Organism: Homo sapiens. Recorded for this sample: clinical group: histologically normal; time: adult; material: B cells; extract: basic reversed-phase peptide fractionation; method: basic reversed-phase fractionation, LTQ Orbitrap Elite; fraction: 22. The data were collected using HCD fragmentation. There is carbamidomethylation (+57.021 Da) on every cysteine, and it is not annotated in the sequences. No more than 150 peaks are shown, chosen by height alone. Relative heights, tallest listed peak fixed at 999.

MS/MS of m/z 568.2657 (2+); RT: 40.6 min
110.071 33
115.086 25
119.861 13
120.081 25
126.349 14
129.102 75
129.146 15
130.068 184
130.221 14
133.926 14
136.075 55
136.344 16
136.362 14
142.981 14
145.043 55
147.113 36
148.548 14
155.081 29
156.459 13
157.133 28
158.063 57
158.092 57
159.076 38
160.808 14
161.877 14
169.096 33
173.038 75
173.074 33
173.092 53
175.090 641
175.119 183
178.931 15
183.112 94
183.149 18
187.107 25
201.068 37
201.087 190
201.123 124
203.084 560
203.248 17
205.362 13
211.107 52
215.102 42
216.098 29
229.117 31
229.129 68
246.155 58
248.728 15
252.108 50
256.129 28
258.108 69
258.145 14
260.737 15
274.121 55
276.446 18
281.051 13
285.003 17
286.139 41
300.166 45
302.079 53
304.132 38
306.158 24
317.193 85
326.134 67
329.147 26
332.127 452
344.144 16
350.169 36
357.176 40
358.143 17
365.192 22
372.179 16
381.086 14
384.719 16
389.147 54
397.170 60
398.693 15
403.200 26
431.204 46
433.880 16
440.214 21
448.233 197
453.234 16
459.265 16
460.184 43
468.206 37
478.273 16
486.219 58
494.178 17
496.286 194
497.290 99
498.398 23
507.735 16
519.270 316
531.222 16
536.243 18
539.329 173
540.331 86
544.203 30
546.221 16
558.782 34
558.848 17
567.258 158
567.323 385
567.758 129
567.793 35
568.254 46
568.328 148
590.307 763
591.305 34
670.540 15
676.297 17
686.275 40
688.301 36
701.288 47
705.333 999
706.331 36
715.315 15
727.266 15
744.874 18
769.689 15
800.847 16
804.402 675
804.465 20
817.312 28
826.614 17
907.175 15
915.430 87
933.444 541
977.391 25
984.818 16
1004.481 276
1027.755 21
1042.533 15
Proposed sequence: MAEVDAAMAAR (confidence 99%)
Precursor error: +0.6 ppm
Share of listed intensity explained: 65%
Backbone bonds with an ion: 10 of 10
Taxon: Homo sapiens
Observed mass: 1134.517 Da
Explained peaks:
y1-NH3 158.092
int(AE-CO) 173.092
a2 175.090
y1 175.119
int(VD-CO) 187.107
int(AE) 201.087
int(EV-CO) 201.123
b2 203.084
int(EV-H2O) 211.107
int(VD) 215.102
int(EV) 229.117
y2-NH3 229.129
y2 246.155
int(DAA) 258.108
int(AAM) 274.121
int(VDA) 286.139
y3-NH3 300.166
a3 304.132
y3 317.193
int(EVD-H2O) 326.134
b3 332.127
int(EVD) 344.144
int(VDAA) 357.176
int(DAAM) 389.147
y4-NH3 431.204
y4 448.233
y5 519.270
b5 546.221
y6 590.307
y6 isotope 591.305
b7 688.301
y7 705.333
y7 isotope 706.331
y8 804.402
y9-H2O 915.430
y9 933.444
y10 1004.481